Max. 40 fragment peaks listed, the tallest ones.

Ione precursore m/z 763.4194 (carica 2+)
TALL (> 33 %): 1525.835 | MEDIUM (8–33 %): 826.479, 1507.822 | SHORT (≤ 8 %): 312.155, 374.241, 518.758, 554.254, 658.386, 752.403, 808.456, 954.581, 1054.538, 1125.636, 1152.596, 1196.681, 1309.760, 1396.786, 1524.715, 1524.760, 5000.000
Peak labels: 374.241 = y3; 658.386 = y6; 826.479 = y8; 954.581 = y9; 1125.636 = y11; 1196.681 = y12; 1309.760 = y13; 1396.786 = y14; 1152.596 = b12; 312.155 = b3-H2O; 554.254 = b6-H2O; 518.758 = b11-NH3²⁺; 1525.835 = prec
Leading candidate: ESLAGNKPANAVLNK (secure, 99%)
Modifications: none | Elemental formula: C65H112N20O22 | Theoretical neutral mass: 1524.8260 Da | Error: -1.2 ppm | Matched intensity: 84% | Cleavages seen: 8 of 14 | Neutral mass: 1524.824 Da

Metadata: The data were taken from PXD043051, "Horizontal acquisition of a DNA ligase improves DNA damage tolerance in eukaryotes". The specimen is from Adineta vaga. Sample conditions: material: whole animal soluble protein extract. Enzyme used for proteolysis: trypsin. Instrument = timsTOF Pro.